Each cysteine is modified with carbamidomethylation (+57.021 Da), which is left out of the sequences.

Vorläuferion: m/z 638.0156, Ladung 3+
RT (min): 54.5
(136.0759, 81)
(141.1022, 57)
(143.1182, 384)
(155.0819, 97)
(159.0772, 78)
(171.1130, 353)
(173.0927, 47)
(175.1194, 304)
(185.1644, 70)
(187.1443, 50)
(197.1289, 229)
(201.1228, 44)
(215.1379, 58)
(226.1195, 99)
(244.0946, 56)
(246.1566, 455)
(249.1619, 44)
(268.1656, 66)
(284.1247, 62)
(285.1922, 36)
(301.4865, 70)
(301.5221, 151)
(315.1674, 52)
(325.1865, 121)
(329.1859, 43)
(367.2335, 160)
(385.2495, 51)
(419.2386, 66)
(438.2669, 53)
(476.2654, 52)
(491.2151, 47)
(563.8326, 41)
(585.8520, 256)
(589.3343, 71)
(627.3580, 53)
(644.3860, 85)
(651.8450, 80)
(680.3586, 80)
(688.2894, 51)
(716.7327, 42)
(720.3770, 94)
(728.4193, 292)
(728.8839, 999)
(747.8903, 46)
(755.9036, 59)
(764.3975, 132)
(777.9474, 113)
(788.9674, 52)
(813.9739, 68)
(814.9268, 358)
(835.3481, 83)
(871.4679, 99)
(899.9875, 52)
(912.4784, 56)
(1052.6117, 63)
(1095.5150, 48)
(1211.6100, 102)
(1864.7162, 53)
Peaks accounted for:
mz,ion
728.8839,y13(2+)
246.1566,y2
143.1182,a2
814.9268,y15(2+)
171.1130,b2
175.1194,y1
197.1289,internal IT-H2O
367.2335,b4-H2O
764.3975,y14(2+)
226.1195,internal APG
871.4679,y16(2+)
155.0819,internal PG
720.3770,y13-NH3(2+)
644.3860,y5
651.8450,y11(2+)
680.3586,y12(2+)
215.1379,internal IT
627.3580,y5-NH3
385.2495,b4
187.1443,internal IT-CO
173.0927,internal TA
Hits:
  AVITAPGPFEGLDRLEAR	99%
PTMs: none
Chemical formula: C85H138N24O26
Error: +1.9 ppm
Matched intensity: 60%
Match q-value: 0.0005
Precursor neutral mass: 1911.025 Da
Residues whose order the peaks leave open: A1-V2, P8-D13, R14-E16

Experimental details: The origin of the sample is Streptomyces peucetius subsp. caesius. The sample was digested using trypsin. Peptides were fragmented with HCD and the spectra were recorded on Q Exactive HF.